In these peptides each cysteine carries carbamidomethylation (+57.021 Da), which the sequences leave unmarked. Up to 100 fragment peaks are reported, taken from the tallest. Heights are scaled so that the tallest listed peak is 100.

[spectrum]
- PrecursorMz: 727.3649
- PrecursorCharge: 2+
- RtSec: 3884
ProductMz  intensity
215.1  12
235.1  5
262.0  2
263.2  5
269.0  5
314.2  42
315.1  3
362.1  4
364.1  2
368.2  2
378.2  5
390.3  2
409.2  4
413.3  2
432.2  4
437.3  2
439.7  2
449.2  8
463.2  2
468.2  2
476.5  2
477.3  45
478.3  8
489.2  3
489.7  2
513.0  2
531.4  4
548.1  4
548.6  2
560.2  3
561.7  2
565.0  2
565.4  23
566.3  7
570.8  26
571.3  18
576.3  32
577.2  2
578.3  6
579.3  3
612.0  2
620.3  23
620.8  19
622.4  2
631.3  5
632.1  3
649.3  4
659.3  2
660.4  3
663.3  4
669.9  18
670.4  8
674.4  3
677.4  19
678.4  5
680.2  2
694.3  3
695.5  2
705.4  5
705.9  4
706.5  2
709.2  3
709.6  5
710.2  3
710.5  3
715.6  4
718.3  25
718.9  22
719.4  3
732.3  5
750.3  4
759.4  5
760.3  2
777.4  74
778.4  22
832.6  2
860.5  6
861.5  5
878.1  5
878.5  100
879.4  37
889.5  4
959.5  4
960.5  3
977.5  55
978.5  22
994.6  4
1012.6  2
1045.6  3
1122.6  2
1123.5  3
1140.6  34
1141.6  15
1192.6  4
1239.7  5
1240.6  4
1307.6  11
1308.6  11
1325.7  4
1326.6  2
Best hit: DVVYVTPDRFDK
Estimated confidence: almost certain, 99%
Close rivals: -
PTMs: none | Explained intensity: 74% | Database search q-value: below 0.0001 | Protein match: Pyruvate phosphate dikinase AMP/ATP-binding domain-containing protein (AB1Y20_016563, A0AB34IA73) | Species: Prymnesium parvum | Precursor neutral mass: 1452.715 Da
Peak identities: y3 at 409.2, y4 at 565.4, y6 at 777.4, y7 at 878.5, y8 at 977.5, y9 at 1140.6, y9^2+ at 570.8, y10 at 1239.7, y10^2+ at 620.3, y11^2+ at 669.9, b2 at 215.1, b3 at 314.2, b4 at 477.3, b5 at 576.3, b6 at 677.4, b8 at 889.5, b9 at 1045.6, b10 at 1192.6, b11 at 1307.6, y5-NH3 at 663.3, y6-H2O at 759.4, y7-H2O at 860.5, y8-H2O at 959.5, y9-H2O at 1122.6, a4 at 449.2, a6 at 649.3, precursor-H2O^2+ at 718.3, b4 13C at 478.3, y4 13C at 566.3, b5 13C at 577.2, b6 13C at 678.4, y6 13C at 778.4, y7 13C at 879.4, y8 13C at 978.5, y9 13C at 1141.6, y10 13C at 1240.6, b11 13C at 1308.6

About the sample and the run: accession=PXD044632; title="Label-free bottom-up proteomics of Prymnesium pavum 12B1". This one is from Prymnesium parvum. Conditions of this sample: strain: 12B1; material: lyophilized cell pellet; extract: tryptic peptides (urea/SDS lysate). The enzyme used for digestion was trypsin. Spectra were recorded on Orbitrap Fusion using CID fragmentation. Fragment tolerance: 0.5 m/z.